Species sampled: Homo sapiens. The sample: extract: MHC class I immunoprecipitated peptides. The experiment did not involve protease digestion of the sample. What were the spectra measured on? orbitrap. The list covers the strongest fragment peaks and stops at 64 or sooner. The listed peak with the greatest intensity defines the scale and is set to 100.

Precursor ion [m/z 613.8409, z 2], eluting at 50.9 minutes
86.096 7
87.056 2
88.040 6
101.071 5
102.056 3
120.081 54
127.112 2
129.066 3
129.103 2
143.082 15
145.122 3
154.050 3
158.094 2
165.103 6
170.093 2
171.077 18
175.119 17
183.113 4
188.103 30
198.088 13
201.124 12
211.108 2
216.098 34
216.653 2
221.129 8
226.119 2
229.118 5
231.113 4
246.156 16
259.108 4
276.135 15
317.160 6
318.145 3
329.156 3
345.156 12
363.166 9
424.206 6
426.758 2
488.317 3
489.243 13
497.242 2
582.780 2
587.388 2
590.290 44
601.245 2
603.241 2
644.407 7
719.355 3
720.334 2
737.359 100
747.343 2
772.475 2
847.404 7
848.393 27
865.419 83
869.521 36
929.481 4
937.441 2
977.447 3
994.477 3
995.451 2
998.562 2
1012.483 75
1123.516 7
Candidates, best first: {"EVEPQGVIVTR": "90%"}
Cleavages seen: 7 of 10
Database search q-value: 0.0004
From protein: Zinc finger protein 189 (ZNF189, O75820)
Measured neutral mass: 1225.667 Da
Order not fixed by the main ion series: E1-V2, I8-T10
Peak annotations: 175.12 y1, 488.32 y4, 587.39 y5, 644.41 y6, 772.48 y7, 869.52 y8, 998.56 y9, 229.12 b2, 158.09 y1-NH3, 211.11 b2-H2O, 102.06 a1, 201.12 a2, 86.10 imm L/I, 101.07 imm Q
Further peaks fit a co-eluting peptide: NTFQFTNEAR/2 at m/z 614.29, with 216.10 b2, 246.16 y2, 363.17 b3, 489.24 y4, 590.29 y5, 737.36 y6, 865.42 y7, 1012.48 y8